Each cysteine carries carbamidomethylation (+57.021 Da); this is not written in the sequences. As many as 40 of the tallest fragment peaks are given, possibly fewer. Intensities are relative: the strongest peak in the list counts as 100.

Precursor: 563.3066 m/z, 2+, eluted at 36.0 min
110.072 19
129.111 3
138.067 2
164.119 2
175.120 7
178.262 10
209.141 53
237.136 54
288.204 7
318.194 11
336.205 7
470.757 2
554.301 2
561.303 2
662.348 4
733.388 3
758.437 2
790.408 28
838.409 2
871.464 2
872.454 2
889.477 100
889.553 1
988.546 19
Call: HVVGATSGELR [0.99]
PTMs: none; Calculated monoisotopic mass: 1124.5938 Da; Error: +4.3 ppm; Cleavages seen: 8 of 10; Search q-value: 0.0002; Protein: Nitrogen fixation protein (nifUch2, Q2K855); Location: 74-84; Neutral mass: 1124.599 Da; Order taken from the database: S7-E9
Identified fragments:
- imm. H, 110.07
- y1, 175.12
- a2, 209.14
- b2, 237.14
- y2, 288.20
- b3-H2O, 318.19
- b3, 336.21
- p-H2O++, 554.30
- y5, 561.30
- y6, 662.35
- y7, 733.39
- y8, 790.41
- b9, 838.41
- y9-H2O, 871.46
- y9-NH3, 872.45
- y9, 889.48
- y10, 988.55

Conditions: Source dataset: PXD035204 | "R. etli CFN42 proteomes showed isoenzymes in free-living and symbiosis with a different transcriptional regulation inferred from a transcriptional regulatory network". In terms of species, the sample is from Rhizobium etli CFN 42. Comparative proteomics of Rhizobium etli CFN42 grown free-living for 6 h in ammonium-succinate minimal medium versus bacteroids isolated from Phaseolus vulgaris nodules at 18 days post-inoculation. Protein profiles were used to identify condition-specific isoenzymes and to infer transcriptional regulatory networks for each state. Recorded for this sample: strain: CFN42; material: bacteroids from root nodules; setting: symbiosis with Phaseolus vulgaris; time: 18 days post-inoculation. Peptides were produced with trypsin as the protease. MS instrument: LTQ | fragmentation: HCD.